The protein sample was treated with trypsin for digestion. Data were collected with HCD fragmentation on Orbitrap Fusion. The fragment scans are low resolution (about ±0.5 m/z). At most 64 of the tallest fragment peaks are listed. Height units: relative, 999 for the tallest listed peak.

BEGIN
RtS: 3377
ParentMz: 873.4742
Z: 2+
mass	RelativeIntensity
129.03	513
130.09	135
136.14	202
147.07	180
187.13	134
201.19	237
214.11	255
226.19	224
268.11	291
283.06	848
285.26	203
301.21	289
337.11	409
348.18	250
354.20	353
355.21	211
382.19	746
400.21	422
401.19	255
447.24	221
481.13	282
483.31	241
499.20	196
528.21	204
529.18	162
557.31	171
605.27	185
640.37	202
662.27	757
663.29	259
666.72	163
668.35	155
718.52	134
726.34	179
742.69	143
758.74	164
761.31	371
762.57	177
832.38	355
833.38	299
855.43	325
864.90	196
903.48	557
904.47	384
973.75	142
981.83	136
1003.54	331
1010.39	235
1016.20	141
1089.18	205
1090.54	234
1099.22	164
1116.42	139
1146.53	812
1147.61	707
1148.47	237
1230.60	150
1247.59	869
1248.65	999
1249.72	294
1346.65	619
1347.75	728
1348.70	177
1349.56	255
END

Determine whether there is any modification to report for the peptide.
No.

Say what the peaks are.
147.07 [y1], 348.18 [y3], 447.24 [y4], 605.27 [y6], 662.27 [y7], 761.31 [y8], 832.38 [y9], 903.48 [y10], 1146.53 [y13], 1247.59 [y14], 1346.65 [y15], 214.11 [b3], 301.21 [b4], 400.21 [b5], 499.20 [b6], 129.03 [y1-H2O], 1230.60 [y14-NH3], 283.06 [b4-H2O], 382.19 [b5-H2O], 481.13 [b6-H2O], 726.34 [b9-H2O], 663.29 [y7 M+1], 904.47 [y10 M+1], 1147.61 [y13 M+1]

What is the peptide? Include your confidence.
GGVSVVTGSVAAVGSAVSNK
How sure: firm, 99%
Next best: n/a

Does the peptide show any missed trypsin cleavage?
Zero.

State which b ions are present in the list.
b3, b4, b5 and b6.